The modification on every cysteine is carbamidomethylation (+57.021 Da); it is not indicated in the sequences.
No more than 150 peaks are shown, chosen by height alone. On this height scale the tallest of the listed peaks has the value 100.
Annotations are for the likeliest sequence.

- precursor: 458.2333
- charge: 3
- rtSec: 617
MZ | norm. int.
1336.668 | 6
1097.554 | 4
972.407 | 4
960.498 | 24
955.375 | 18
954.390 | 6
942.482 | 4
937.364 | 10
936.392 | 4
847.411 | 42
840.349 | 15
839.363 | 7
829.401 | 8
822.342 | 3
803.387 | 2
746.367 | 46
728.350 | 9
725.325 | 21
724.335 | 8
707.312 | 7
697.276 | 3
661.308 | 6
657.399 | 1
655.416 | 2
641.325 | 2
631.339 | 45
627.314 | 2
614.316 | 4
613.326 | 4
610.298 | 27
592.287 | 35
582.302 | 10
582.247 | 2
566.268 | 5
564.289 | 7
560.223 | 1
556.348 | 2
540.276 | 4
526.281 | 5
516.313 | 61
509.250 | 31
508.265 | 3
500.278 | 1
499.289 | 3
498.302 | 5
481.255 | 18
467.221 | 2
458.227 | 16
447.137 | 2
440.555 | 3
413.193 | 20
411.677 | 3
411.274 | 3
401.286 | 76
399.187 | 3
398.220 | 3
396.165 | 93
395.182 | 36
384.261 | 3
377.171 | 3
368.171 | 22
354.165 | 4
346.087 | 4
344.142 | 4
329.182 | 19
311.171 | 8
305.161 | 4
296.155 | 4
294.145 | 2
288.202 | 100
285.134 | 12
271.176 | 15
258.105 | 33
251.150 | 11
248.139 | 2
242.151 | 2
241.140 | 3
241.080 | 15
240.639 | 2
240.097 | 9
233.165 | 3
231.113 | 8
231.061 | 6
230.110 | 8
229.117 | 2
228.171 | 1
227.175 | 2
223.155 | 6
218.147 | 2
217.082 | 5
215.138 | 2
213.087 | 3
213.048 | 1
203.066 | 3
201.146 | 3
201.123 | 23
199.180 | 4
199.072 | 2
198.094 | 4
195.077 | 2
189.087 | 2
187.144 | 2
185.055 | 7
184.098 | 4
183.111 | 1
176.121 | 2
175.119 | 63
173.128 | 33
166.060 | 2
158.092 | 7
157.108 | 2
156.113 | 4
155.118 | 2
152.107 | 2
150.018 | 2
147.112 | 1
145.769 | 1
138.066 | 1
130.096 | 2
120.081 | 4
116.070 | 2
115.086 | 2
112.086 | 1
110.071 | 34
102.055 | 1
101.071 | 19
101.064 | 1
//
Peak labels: 101.071 [a1]; 110.071 [imm(H)]; 112.086 [imm(R-NH3)]; 120.081 [imm(F)]; 157.108 [y1-H2O]; 158.092 [y1-NH3]; 175.119 [y1]; 176.121 [y1 iso1]; 187.144 [internal LT-CO]; 189.087 [internal TD-CO]; 198.094 [b3-H2O^2+]; 199.072 [internal TD-H2O]; 199.180 [internal LL-CO]; 201.123 [internal DL-CO]; 201.146 [y3^2+]; 203.066 [internal DD-CO]; 215.138 [internal LT]; 217.082 [internal TD]; 223.155 [internal HL-CO]; 227.175 [internal LL]; 229.117 [internal DL]; 231.061 [internal DD]; 248.139 [a2]; 251.150 [internal HL]; 271.176 [y2-NH3]; 285.134 [internal FH]; 288.202 [y2]; 305.161 [b5-H2O^2+]; 344.142 [internal DDL]; 346.087 [internal DDD]; 384.261 [y3-NH3]; 395.182 [b3-H2O]; 396.165 [b3-NH3]; 398.220 [internal FHL]; 401.286 [y3]; 413.193 [b3]; 447.137 [internal TDDD]; 467.221 [internal HLTD]; 498.302 [y4-H2O]; 499.289 [y4-NH3]; 508.265 [b4-H2O]; 509.250 [b4-NH3]; 516.313 [y4]; 526.281 [b4]; 540.276 [y9-H2O^2+]; 610.298 [b5-NH3]; 613.326 [y5-H2O]; 614.316 [y5-NH3]; 631.339 [y5]; 724.335 [b6-H2O]; 725.325 [b6-NH3]; 728.350 [y6-H2O]; 746.367 [y6]; 829.401 [y7-H2O]; 839.363 [b7-H2O]; 840.349 [b7-NH3]; 847.411 [y7]; 942.482 [y8-H2O]; 954.390 [b8-H2O]; 955.375 [b8-NH3]; 960.498 [y8]; 972.407 [b8]; 1097.554 [y9]
Best candidate: QFHLTDDDLLR
Match confidence: 0.99
Modified residues: none; Chemical formula: C60H93N17O20; Calculated mass: 1371.6783 Da; Precursor error: -0.2 ppm; Explained intensity: 72%; Cleavages seen: 9 of 10; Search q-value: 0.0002; Neutral mass: 1371.678 Da

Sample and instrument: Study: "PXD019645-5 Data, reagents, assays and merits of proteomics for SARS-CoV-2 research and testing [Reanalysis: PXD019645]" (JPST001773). Cell lysate digested and fractionated offline (about 48 fractions); fractions analysed by LC-MS/MS on an Orbitrap Fusion Lumos, processed with MaxQuant. The protease used was trypsin. Spectra from Orbitrap Fusion Lumos.